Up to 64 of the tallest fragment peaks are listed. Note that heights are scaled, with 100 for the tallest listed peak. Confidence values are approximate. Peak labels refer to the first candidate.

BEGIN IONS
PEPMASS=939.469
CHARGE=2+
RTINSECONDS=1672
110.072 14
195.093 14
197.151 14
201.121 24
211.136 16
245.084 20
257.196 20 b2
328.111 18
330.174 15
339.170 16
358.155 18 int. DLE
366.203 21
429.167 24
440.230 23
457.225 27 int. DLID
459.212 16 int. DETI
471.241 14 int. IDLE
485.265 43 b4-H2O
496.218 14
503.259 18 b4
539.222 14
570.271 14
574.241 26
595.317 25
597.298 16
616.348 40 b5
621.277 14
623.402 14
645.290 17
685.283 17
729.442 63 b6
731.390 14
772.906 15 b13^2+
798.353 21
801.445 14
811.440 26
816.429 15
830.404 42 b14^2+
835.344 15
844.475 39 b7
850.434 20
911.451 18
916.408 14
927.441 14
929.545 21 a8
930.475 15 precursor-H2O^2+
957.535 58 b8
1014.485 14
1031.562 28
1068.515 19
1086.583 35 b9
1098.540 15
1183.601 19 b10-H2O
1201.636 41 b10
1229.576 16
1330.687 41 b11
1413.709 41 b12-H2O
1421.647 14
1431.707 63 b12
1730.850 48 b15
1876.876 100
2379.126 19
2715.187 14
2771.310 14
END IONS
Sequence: KKMDLIDLEDETIDAE (probable, 90%)
Monoisotopic mass: 1876.8976 Da
Intensity explained: 48%
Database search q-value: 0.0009
Protein match: Transitional endoplasmic reticulum ATPase (VCP, P55072)
Position in protein: 425-440
Order not shown by the fragments: M3-D4

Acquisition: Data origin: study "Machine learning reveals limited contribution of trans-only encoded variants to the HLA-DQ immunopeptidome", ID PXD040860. The sample under study is from Homo sapiens. Experimental condition: run type: fraction series; strain: IHW09063; material: HLA-homozygous B lymphoblastoid cells; medium: RPMI with 15% fetal bovine serum and sodium pyruvate; extract: HLA-DQ-bound peptides (SPVL3 antibody affinity eluate); fraction: RP-HPLC fraction 23. The spectra come from peptides that were not subjected to protease digestion. The measurements were made on TripleTOF 5600.